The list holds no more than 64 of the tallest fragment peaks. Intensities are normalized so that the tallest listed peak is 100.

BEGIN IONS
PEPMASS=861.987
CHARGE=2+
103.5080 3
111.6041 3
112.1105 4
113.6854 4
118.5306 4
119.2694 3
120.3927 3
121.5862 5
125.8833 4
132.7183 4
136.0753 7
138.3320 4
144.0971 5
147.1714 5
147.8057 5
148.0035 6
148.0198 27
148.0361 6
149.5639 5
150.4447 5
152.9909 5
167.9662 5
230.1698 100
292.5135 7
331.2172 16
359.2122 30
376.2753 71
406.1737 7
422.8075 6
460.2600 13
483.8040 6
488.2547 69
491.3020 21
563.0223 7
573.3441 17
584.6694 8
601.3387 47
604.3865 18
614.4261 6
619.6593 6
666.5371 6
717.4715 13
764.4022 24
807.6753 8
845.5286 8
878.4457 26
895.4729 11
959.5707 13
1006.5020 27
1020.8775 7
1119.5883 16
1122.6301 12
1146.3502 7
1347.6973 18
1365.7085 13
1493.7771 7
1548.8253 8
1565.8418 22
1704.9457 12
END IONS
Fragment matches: 376.2753 y1, 491.3020 y2, 604.3865 y3, 717.4715 y4, 845.5286 y5, 959.5707 y6, 1122.6301 y7, 359.2122 b1, 488.2547 b2, 601.3387 b3, 764.4022 b4, 878.4457 b5, 1006.5020 b6, 1119.5883 b7, 1347.6973 b9, 331.2172 a1, 460.2600 a2, 573.3441 a3, 406.1737 int. YNQ, 136.0753 immonium Y, 230.1698 whole tag
Top hit: [TMT6plex]-EEIYNQLLDK[TMT6plex], 0.99
Calculated monoisotopic mass: 1721.9605 Da | Bonds covered: 9 of 9 | From protein: Microtubule-actin cross-linking factor 1, isoforms 6/7 (Macf1, Q69ZZ9) | Location: 2305-2314 | Observed mass: 1721.959 Da | Order taken from the database: none

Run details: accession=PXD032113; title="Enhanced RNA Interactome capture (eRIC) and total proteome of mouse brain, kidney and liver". The sample is from Mus musculus. Sample details: strain: C57BL/6J; genotype: wild type. Protease for the digest: trypsin. Instrument of acquisition: Orbitrap Fusion Lumos.